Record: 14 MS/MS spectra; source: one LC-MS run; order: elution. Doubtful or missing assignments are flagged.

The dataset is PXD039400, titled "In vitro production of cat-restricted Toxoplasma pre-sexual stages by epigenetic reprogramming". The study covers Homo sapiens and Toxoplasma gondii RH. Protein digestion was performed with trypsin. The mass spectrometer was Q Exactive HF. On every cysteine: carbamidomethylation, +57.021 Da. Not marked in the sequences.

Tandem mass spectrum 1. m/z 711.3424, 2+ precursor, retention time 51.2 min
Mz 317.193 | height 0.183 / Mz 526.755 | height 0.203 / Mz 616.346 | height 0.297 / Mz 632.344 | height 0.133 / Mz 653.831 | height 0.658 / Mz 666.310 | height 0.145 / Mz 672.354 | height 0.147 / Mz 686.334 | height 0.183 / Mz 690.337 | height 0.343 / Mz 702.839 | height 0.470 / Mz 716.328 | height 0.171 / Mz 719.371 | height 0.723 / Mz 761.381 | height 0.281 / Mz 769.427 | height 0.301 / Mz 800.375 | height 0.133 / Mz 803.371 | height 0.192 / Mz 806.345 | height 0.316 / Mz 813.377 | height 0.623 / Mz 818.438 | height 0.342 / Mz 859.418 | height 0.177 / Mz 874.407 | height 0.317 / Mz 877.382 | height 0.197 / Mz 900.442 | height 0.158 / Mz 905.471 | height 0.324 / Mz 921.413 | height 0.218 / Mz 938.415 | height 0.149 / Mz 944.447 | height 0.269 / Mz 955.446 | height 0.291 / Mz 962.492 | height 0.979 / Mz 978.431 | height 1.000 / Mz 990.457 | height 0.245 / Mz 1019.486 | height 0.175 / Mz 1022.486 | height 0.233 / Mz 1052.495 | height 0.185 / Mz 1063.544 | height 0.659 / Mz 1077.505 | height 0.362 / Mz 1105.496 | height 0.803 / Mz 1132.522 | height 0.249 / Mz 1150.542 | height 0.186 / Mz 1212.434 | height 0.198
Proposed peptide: DRQYQDAIDAAR
Conf.: very strong
Not ruled out: none
Error: +0.5 ppm
Source protein: Clathrin heavy chain (BN1205_084360, B9PTE8)
Explained peaks: 317.193 (y3); 616.346 (y6); 653.831 (y11²⁺); 702.839 (precursor-NH3²⁺); 806.345 (b6); 859.418 (y8); 877.382 (b7); 990.457 (b8); 1022.486 (y9); 1077.505 (a9); 1105.496 (b9); 1132.522 (y10-H2O); 1150.542 (y10)

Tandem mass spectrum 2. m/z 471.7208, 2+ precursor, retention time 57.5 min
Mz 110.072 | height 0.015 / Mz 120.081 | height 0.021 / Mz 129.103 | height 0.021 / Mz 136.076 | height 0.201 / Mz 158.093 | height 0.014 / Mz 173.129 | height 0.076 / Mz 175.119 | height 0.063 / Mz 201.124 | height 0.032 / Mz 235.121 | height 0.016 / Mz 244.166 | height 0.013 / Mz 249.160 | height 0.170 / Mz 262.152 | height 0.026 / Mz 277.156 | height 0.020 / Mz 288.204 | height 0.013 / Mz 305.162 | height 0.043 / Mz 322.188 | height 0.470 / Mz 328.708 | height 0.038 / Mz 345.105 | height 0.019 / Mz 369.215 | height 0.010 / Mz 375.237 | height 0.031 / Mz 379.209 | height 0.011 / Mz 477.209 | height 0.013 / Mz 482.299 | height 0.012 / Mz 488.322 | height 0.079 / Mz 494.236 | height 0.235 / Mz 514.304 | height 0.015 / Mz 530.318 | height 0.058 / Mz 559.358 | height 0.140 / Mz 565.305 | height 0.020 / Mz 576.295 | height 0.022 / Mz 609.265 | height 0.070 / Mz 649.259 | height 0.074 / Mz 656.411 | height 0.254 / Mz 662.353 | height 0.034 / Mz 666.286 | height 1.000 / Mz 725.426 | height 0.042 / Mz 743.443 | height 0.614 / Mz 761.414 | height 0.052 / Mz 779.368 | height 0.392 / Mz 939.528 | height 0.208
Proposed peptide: YLGDGDFR
Conf.: very strong
Not ruled out: none
Error: +2.9 ppm
Source protein: HEAT repeat-containing protein (BN1205_026320, B6KJ39)
Explained peaks: 120.081 (imm F); 136.076 (imm Y); 158.093 (y1-NH3); 175.119 (y1); 249.160 (a2); 277.156 (b2); 305.162 (y2-NH3); 322.188 (y2); 345.105 (GDGD internal); 477.209 (y4-NH3); 494.236 (y4); 609.265 (y5); 649.259 (y6-NH3); 666.286 (y6); 779.368 (y7)

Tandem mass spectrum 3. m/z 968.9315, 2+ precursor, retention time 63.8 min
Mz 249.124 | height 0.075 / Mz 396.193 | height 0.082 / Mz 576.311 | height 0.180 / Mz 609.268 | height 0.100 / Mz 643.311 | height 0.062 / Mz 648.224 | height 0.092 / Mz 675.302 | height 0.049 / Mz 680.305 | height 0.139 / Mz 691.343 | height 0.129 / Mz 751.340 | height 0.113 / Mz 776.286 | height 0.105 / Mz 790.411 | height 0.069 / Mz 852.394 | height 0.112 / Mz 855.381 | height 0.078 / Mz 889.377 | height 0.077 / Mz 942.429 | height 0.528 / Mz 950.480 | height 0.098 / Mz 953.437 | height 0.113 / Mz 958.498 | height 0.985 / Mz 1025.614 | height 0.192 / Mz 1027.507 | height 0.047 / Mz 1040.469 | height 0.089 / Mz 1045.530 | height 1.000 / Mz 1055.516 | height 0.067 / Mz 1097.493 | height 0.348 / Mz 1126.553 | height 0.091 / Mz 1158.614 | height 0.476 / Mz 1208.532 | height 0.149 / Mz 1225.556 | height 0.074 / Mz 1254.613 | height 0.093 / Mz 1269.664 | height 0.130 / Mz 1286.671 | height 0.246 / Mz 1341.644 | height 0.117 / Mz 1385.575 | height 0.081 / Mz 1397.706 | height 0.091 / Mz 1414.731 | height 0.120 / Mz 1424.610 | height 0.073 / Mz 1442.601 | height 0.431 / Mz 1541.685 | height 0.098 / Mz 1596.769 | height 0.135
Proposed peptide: TFFVGCQGSTTAANTSCK
Conf.: very strong
Not ruled out: none
Error: +1.5 ppm
Source protein: SAG-related sequence SRS12A (TGRH88_020910, Q1JSB6)
Explained peaks: 249.124 (b2); 396.193 (b3); 609.268 (y5); 680.305 (y6); 751.340 (y7); 852.394 (y8); 953.437 (y9); 1040.469 (y10); 1097.493 (y11); 1208.532 (y12-NH3); 1225.556 (y12); 1385.575 (y13); 1442.601 (y14); 1541.685 (y15)

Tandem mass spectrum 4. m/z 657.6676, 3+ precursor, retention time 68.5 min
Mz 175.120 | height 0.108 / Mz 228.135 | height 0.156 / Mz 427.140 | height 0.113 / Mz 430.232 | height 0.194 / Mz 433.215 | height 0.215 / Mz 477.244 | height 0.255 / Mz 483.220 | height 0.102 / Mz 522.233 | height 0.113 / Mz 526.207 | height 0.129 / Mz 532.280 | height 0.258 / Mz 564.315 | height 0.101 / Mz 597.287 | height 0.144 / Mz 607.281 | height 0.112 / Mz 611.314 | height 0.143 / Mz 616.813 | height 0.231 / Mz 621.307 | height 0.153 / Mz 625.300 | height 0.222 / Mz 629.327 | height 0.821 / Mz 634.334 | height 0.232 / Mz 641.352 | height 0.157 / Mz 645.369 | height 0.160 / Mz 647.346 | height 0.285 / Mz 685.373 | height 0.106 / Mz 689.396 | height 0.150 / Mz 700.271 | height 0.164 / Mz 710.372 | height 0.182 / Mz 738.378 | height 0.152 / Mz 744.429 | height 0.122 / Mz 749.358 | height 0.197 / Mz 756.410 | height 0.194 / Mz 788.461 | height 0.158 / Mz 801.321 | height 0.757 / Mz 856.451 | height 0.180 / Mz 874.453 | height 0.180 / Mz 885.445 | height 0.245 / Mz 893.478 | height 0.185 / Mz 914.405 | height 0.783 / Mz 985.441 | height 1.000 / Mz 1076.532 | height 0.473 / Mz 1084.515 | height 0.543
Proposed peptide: LFHSVTAEETNLPGAGAEK
Conf.: strong
Not ruled out: none
Error: +3.3 ppm
Source protein: Uncharacterized protein (BN1205_067730, B9Q832)
Explained peaks: 532.280 (y6); 611.314 (y7-H2O); 629.327 (y7); 685.373 (b6); 756.410 (b7); 856.451 (y9); 885.445 (b8)
Probably co-isolated: INVAITSYCDR, 2+, precursor 656.32. Ions: 175.120 (y1); 228.135 (b2); 700.271 (y5); 801.321 (y6); 914.405 (y7); 985.441 (y8); 1084.515 (y9)

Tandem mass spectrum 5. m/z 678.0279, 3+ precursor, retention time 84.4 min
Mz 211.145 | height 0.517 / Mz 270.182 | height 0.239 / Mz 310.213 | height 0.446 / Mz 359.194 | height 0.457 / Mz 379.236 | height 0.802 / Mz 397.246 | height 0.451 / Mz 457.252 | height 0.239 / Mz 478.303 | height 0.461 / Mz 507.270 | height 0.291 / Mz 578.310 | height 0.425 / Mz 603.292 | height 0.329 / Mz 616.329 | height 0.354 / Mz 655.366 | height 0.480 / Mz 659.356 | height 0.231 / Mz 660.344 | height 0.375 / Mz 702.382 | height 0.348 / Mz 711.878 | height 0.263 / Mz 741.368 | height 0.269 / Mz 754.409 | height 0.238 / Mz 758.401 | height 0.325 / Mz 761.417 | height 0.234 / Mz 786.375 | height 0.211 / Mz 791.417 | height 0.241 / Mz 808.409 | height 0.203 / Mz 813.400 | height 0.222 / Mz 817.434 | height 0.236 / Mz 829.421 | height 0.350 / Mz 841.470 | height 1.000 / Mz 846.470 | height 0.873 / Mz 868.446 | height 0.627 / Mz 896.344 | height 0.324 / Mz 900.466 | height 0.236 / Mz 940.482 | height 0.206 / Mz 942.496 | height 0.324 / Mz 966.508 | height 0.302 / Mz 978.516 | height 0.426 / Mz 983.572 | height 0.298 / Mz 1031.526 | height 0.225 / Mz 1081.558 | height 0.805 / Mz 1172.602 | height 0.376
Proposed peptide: NPEGLVLHGHHWVVPNAR
Conf.: strong
Not ruled out: none
Error: +3.3 ppm
Source protein: Phospholipase (BN1205_107790, B9QME1)
Explained peaks: 270.182 (GLV internal); 457.252 (y4); 711.878 (y12²⁺); 761.417 (y13²⁺); 841.470 (y7); 846.470 (y15²⁺); 900.466 (b9-NH3); 978.516 (y8); 1172.602 (y10)

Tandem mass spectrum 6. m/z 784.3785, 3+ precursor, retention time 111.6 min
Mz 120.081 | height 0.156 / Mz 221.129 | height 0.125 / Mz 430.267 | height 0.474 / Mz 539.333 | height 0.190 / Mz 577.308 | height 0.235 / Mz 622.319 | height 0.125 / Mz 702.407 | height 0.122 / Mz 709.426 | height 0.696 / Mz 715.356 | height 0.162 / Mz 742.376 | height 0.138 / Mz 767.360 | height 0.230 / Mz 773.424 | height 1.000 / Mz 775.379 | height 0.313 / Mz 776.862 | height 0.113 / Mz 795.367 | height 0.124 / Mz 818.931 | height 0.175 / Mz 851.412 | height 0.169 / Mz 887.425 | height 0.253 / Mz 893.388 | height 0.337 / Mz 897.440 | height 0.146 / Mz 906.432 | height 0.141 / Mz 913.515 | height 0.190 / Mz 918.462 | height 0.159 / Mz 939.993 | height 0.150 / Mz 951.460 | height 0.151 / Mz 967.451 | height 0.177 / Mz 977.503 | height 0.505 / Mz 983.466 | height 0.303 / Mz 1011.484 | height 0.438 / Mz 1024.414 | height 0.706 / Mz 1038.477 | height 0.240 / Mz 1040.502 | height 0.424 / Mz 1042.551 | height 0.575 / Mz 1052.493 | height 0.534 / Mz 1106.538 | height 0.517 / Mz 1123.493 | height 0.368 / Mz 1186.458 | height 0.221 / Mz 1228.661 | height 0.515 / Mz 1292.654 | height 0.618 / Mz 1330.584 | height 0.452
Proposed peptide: FTCNQTGLHSVEGFPVM(ox)PSVK
Conf.: strong
Not ruled out: none
Error: +2.2 ppm
Source protein: Inhibitor-1 of protein phosphatase type 2A (BN1205_019260, B6KDA4)
Explained peaks: 120.081 (imm F); 221.129 (a2); 430.267 (y4); 577.308 (y5); 709.426 (y7-CH4SO); 715.356 (y13²⁺); 773.424 (y7); 913.515 (y9-CH4SO); 977.503 (y9); 1042.551 (y10-CH4SO); 1106.538 (y10); 1228.661 (y12-CH4SO); 1292.654 (y12)

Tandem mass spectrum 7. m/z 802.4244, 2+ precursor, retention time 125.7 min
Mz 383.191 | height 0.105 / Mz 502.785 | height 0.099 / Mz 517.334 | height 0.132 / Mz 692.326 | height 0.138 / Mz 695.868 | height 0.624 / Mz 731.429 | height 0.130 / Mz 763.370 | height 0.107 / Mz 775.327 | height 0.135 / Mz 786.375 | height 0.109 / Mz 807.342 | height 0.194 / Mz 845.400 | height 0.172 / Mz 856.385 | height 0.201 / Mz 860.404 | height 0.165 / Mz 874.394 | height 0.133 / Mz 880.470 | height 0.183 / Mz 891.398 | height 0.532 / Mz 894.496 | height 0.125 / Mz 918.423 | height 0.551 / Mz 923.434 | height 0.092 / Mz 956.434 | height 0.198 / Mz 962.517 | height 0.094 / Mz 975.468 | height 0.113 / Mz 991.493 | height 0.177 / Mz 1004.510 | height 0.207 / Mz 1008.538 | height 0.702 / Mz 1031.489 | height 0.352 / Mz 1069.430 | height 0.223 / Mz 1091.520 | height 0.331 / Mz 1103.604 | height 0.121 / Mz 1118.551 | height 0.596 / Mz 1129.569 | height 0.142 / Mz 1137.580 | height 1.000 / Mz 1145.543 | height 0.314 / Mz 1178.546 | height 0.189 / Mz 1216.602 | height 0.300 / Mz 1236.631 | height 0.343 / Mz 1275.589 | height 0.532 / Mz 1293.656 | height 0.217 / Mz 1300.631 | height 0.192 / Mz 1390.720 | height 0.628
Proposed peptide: NVPGVENYDVTGLVK
Conf.: very strong
Not ruled out: none
Error: +5.6 ppm
Source protein: Putative transmembrane protein (BN1205_046130, V5BBP7)
Explained peaks: 383.191 (PGVE internal); 517.334 (y5); 695.868 (y13²⁺); 731.429 (y7); 856.385 (b8-NH3); 894.496 (y8); 1008.538 (y9); 1137.580 (y10); 1293.656 (y12); 1390.720 (y13)

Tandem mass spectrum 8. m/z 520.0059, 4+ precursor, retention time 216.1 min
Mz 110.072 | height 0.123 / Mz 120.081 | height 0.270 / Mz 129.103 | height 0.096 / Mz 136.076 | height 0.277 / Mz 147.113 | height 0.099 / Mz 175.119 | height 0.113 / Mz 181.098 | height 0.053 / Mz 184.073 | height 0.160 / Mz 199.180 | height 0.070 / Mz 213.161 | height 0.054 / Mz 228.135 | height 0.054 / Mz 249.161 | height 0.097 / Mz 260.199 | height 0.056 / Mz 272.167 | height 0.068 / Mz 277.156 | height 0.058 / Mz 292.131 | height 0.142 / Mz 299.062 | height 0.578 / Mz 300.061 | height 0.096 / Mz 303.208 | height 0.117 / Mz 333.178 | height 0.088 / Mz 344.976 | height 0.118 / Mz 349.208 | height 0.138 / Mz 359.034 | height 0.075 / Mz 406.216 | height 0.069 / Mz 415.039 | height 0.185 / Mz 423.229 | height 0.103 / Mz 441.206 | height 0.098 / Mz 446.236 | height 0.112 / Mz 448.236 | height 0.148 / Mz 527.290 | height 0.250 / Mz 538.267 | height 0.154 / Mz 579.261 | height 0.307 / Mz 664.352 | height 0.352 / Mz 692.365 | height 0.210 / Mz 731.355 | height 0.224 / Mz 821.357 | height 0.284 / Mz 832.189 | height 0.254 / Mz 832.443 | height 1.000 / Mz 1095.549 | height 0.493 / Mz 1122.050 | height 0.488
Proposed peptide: SMVNFLYQFDPAHAATHK
Conf.: strong
Not ruled out: none
Error: +2.8 ppm
Source protein: Nucleoporin complex subunit 54 (BN1205_003290, B6KH74)
Explained peaks: 110.072 (imm H); 120.081 (imm F); 129.103 (y1-H2O); 136.076 (imm Y); 147.113 (y1); 527.290 (y5); 538.267 (NFLY internal); 579.261 (b5); 664.352 (y6); 832.443 (y8)

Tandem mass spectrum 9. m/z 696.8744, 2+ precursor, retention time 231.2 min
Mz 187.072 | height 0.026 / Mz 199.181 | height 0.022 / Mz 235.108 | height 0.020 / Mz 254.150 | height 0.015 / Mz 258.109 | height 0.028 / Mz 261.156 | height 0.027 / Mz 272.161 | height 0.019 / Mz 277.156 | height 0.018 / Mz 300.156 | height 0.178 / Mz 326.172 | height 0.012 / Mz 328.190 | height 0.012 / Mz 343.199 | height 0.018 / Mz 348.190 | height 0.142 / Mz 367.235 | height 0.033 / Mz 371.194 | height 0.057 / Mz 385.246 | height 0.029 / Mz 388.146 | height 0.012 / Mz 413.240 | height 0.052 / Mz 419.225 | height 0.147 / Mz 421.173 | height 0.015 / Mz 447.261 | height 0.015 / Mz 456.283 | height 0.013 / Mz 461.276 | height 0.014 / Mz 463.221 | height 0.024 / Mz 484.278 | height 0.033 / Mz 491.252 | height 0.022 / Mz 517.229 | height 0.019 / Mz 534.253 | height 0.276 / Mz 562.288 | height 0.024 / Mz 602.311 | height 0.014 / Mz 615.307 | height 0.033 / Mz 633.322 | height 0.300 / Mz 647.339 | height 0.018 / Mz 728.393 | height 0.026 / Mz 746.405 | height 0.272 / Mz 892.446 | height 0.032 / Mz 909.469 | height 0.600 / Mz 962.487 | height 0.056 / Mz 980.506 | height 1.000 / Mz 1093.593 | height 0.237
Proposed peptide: ADLIAYLVDASNK
Conf.: very strong
Not ruled out: none
Error: +3.3 ppm
Source protein: Cytochrome c, putative (BN1205_070120, B9PQQ9)
Explained peaks: 187.072 (b2); 235.108 (AY internal); 261.156 (y2); 272.161 (a3); 277.156 (YL internal); 300.156 (b3); 328.190 (LVD internal); 348.190 (y3); 385.246 (a4); 388.146 (DASN internal); 413.240 (b4); 419.225 (y4); 447.261 (AYLV internal); 456.283 (a5); 461.276 (LIAY internal); 484.278 (b5); 491.252 (YLVD internal); 517.229 (y5-NH3); 534.253 (y5); 615.307 (y6-H2O); 633.322 (y6); 647.339 (b6); 728.393 (y7-H2O); 746.405 (y7); 892.446 (y8-NH3); 909.469 (y8); 962.487 (y9-H2O); 980.506 (y9); 1093.593 (y10)

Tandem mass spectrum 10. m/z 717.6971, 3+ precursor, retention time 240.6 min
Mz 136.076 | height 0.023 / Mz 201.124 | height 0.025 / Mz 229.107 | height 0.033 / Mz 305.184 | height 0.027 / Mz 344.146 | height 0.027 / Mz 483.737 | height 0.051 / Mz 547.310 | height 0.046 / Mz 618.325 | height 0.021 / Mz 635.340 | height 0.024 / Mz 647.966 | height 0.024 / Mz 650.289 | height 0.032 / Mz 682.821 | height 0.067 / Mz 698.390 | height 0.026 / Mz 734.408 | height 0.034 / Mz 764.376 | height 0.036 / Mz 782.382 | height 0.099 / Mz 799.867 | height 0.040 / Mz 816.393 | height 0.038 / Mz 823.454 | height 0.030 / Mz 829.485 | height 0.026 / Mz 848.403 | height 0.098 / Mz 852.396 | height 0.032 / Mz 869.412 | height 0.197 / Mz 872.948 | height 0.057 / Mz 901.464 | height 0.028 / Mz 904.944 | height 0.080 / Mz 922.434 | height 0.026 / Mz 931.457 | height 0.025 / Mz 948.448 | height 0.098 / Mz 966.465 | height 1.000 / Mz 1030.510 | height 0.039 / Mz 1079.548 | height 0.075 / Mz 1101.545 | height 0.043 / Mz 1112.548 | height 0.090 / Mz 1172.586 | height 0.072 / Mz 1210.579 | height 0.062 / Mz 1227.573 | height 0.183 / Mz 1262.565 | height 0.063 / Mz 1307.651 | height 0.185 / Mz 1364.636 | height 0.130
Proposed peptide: AGTLIM(ox)ALHDSSDYLLESAK
Conf.: strong
Not ruled out: none
Error: +6.0 ppm
Source protein: Ceramide synthase 2 (CERS2, Q96G23)
Explained peaks: 136.076 (imm Y); 201.124 (y2-NH3); 305.184 (y3); 547.310 (y5); 682.821 (y12²⁺); 823.454 (y7); 848.403 (y15²⁺); 872.948 (y16-CH4SO²⁺); 904.944 (y16²⁺); 1112.548 (y10); 1227.573 (y11); 1364.636 (y12)

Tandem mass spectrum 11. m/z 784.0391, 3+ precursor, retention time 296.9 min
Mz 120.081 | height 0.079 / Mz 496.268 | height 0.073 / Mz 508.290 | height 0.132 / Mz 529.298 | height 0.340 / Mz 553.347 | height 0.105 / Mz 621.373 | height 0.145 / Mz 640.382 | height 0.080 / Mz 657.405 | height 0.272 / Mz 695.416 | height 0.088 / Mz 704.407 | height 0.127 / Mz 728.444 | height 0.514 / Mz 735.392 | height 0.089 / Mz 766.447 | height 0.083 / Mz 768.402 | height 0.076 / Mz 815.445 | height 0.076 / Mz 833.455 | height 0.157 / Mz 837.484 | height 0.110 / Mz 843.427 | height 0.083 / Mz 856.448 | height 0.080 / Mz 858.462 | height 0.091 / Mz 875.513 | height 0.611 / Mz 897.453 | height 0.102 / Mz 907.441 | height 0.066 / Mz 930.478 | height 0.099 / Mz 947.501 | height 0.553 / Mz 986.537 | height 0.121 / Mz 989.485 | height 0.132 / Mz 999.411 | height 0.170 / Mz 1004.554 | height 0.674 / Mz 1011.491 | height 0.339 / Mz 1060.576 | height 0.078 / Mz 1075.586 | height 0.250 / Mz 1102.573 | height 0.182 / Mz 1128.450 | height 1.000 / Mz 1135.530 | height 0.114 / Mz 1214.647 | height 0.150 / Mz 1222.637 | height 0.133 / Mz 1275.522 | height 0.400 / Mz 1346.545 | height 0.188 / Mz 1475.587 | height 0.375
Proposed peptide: YDIHPEDEEFAEFAQQLLR
Conf.: strong
Not ruled out: none
Error: +1.8 ppm
Source protein: Putative SUMO activating enzyme (BN1205_009270, B9QHY6)
Explained peaks: 120.081 (imm F); 529.298 (y9-H2O²⁺); 640.382 (y5-NH3); 657.405 (y5); 728.444 (y6); 875.513 (y7); 986.537 (y8-H2O); 999.411 (b8); 1004.554 (y8); 1075.586 (y9); 1128.450 (b9); 1275.522 (b10); 1346.545 (b11); 1475.587 (b12)
Probably co-isolated: VFLENKEEIGKVDEILGPINEM(ox)LFSVR, 4+, precursor 784.42. Ions: 508.290 (y4); 621.373 (y5); 897.453 (y7); 1011.491 (y8); 1102.573 (b9)

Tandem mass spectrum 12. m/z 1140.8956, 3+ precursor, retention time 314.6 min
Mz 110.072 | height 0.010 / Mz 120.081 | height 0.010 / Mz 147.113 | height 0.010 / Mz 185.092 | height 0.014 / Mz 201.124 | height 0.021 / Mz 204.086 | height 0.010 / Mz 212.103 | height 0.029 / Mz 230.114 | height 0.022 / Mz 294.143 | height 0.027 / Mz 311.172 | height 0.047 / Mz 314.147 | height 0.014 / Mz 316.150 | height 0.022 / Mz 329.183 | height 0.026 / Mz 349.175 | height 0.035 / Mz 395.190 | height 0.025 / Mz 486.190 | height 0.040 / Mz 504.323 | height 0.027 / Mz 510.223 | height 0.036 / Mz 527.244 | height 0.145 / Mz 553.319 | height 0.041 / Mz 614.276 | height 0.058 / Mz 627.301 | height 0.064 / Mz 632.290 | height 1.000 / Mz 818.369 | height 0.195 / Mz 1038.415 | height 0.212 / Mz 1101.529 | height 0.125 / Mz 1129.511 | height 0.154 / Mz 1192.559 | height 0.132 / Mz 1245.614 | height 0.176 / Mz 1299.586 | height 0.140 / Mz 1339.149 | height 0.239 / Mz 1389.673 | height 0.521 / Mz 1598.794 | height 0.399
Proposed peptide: QTVTDVTGEFSCILLRPAEVEGSLWPGESDK
Conf.: weak
Not ruled out: none
Explained peaks: 120.081 (imm F); 147.113 (y1); 201.124 (TV internal); 212.103 (b2-H2O); 230.114 (b2); 311.172 (b3-H2O); 316.150 (VTD internal); 329.183 (b3); 349.175 (y3); 527.244 (b5-H2O); 614.276 (y6-H2O); 627.301 (b6-NH3); 632.290 (y6); 818.369 (y7); 1245.614 (b23²⁺)

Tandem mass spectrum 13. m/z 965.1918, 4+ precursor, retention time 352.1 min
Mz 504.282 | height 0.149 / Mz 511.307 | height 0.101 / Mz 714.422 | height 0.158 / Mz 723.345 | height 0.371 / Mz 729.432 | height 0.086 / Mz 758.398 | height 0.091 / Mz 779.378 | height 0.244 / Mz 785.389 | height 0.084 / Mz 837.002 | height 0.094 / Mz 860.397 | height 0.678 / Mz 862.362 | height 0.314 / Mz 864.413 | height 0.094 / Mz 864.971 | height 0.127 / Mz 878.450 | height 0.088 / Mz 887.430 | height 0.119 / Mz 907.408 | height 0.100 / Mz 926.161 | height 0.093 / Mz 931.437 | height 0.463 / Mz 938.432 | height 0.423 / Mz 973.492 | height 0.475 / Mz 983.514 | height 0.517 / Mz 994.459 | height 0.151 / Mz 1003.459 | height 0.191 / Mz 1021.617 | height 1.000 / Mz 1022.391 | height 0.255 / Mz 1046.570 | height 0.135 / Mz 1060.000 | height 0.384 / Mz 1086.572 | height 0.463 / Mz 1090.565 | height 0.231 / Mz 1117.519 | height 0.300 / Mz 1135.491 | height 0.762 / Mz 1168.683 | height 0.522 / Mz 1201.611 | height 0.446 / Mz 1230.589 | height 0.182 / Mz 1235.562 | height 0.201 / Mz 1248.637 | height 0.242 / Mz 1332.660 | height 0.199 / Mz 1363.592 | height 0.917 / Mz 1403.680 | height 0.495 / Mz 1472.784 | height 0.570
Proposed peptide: KDDGSEMVCIVEYVDLESQEQAMDILHSNSPYR
Conf.: strong
Not ruled out: none
Error: +3.9 ppm
Explained peaks: 723.345 (y6); 860.397 (y7); 862.362 (b8); 938.432 (y16²⁺); 973.492 (y8); 994.459 (y17-NH3²⁺); 1022.391 (b9); 1086.572 (y9); 1135.491 (b10); 1201.611 (y10); 1332.660 (y11); 1363.592 (b12); 1403.680 (y12)

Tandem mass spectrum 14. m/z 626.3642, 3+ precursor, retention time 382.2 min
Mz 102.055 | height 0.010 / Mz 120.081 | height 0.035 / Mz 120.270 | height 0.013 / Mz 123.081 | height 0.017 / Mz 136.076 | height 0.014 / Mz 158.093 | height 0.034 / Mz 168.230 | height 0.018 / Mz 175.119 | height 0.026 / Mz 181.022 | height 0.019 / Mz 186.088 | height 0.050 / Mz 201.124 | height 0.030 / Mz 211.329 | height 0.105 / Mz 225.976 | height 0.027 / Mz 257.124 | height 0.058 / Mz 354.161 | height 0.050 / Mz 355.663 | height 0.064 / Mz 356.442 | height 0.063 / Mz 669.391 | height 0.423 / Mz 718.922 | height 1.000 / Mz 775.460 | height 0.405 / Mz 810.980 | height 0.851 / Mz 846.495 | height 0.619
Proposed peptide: NAAALVAGLSVVFYGLRR
Conf.: strong
Not ruled out: none
Error: +1.3 ppm
Explained peaks: 120.081 (imm F); 136.076 (imm Y); 158.093 (a2); 175.119 (y1); 186.088 (b2); 201.124 (LS internal); 257.124 (b3); 669.391 (y12²⁺); 718.922 (y13²⁺); 775.460 (y14²⁺); 810.980 (y15²⁺); 846.495 (y16²⁺)